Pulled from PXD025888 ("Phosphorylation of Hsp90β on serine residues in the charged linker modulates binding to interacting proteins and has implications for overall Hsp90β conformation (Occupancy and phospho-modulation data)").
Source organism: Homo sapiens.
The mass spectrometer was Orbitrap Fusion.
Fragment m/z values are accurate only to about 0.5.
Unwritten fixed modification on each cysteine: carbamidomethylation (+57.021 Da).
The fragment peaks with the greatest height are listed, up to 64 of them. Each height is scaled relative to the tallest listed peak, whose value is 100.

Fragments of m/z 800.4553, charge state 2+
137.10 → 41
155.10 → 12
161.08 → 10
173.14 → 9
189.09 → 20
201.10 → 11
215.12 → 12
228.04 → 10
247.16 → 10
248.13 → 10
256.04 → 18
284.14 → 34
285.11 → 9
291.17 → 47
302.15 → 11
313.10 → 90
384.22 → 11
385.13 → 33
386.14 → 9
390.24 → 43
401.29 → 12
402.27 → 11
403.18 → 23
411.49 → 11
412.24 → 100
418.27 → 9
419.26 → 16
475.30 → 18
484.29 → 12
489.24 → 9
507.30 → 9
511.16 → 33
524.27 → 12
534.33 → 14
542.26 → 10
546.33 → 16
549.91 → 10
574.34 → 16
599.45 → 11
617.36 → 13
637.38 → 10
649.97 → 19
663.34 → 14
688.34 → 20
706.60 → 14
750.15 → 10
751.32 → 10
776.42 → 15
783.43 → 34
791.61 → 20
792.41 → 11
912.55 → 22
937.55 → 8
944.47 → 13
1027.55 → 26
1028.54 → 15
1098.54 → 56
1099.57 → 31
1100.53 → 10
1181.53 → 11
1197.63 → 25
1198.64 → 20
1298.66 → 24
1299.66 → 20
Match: TSLTVADK(+8.01)IEDQK(+8.01)K(+8.01)
Estimated probability: 99%
Alternative assignments: none in contention
Chemical formula: C49[13C]18H118N12[15N]6O25 | Monoisotopic mass: 1598.8941 Da | Matched intensity: 54% | Source protein: Kinesin-like protein KIF11 (KIF11, P52732) | Organism: Homo sapiens | Measured neutral mass: 1598.896 Da | Residues whose order the peaks leave open: none
Assignments:
- y9, 1098.54
- y2, 291.17
- y1-H2O, 137.10
- b3-H2O, 284.14
- b4-H2O, 385.13
- y9 M+1, 1099.57
- y8, 1027.55
- y10, 1197.63
- y11, 1298.66
- b4, 403.18
- y7, 912.55
- y11 M+1, 1299.66
- b7, 688.34
- p-H2O²⁺, 791.61
- b2, 189.09
- y10 M+1, 1198.64
- y11²⁺, 649.97
- y3, 419.26
- y6, 776.42
- y8 M+1, 1028.54
- y4, 534.33
- y12²⁺, 706.60
- y5, 663.34
- y1, 155.10
- b5-H2O, 484.29
- y3-H2O, 401.29
- b3, 302.15
- y10²⁺, 599.45
- b11, 1181.53
- y13²⁺, 750.15
- y9²⁺, 549.91
- a2, 161.08
- b4-H2O M+1, 386.14
- b9, 937.55